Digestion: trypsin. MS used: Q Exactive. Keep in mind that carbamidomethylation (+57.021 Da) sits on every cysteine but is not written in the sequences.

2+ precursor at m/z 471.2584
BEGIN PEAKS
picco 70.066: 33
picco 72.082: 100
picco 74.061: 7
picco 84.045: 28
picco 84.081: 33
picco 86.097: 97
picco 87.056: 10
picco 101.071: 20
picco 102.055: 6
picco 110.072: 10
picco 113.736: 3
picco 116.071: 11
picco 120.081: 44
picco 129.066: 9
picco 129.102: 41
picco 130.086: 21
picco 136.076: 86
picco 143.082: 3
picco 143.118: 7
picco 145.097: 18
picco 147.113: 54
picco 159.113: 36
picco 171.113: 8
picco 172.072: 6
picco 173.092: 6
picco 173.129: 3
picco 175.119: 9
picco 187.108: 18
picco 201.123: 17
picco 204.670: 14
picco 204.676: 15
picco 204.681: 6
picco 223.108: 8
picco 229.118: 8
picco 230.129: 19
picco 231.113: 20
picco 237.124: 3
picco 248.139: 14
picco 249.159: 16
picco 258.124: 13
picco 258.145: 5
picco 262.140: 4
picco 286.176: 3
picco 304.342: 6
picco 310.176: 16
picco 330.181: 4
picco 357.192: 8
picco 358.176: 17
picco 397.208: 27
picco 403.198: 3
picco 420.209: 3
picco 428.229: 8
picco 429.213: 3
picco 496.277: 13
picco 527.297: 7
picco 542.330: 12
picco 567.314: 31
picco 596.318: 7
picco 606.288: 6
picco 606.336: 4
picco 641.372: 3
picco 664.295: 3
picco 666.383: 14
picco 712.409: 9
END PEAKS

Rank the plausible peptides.
QFVAVSYK (secure, 99%)

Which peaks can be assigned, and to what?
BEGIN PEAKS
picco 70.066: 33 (none)
picco 72.082: 100 (Imm-V)
picco 74.061: 7 (none)
picco 84.045: 28 (Imm-Q-17)
picco 84.081: 33 (Imm-K-17)
picco 86.097: 97 (none)
picco 87.056: 10 (none)
picco 101.071: 20 (a1)
picco 102.055: 6 (none)
picco 110.072: 10 (none)
picco 113.736: 3 (none)
picco 116.071: 11 (none)
picco 120.081: 44 (Imm-F)
picco 129.066: 9 (none)
picco 129.102: 41 (y1-18)
picco 130.086: 21 (y1-17)
picco 136.076: 86 (Imm-Y)
picco 143.082: 3 (none)
picco 143.118: 7 (int. VA-28)
picco 145.097: 18 (none)
picco 147.113: 54 (y1)
picco 159.113: 36 (int. VS-28)
picco 171.113: 8 (int. VA)
picco 172.072: 6 (none)
picco 173.092: 6 (none)
picco 173.129: 3 (none)
picco 175.119: 9 (none)
picco 187.108: 18 (int. VS)
picco 201.123: 17 (none)
picco 204.670: 14 (none)
picco 204.676: 15 (none)
picco 204.681: 6 (none)
picco 223.108: 8 (none)
picco 229.118: 8 (none)
picco 230.129: 19 (none)
picco 231.113: 20 (none)
picco 237.124: 3 (none)
picco 248.139: 14 (a2)
picco 249.159: 16 (none)
picco 258.124: 13 (b2-18)
picco 258.145: 5 (int. AVS)
picco 262.140: 4 (none)
picco 286.176: 3 (none)
picco 304.342: 6 (none)
picco 310.176: 16 (y2)
picco 330.181: 4 (none)
picco 357.192: 8 (b3-18)
picco 358.176: 17 (b3-17)
picco 397.208: 27 (y3)
picco 403.198: 3 (none)
picco 420.209: 3 (none)
picco 428.229: 8 (b4-18)
picco 429.213: 3 (b4-17)
picco 496.277: 13 (y4)
picco 527.297: 7 (b5-18)
picco 542.330: 12 (none)
picco 567.314: 31 (y5)
picco 596.318: 7 (none)
picco 606.288: 6 (none)
picco 606.336: 4 (none)
picco 641.372: 3 (none)
picco 664.295: 3 (none)
picco 666.383: 14 (y6)
picco 712.409: 9 (none)
END PEAKS

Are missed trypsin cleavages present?
No missed cleavages.

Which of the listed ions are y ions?
y1, y2, y3, y4, y5 and y6.

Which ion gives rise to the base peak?
The peak at m/z 72.082 comes from Imm-V, that is, the immonium ion of valine.

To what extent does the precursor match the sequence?
The calculated m/z comes out at 471.2582, for an error of +0.5 ppm.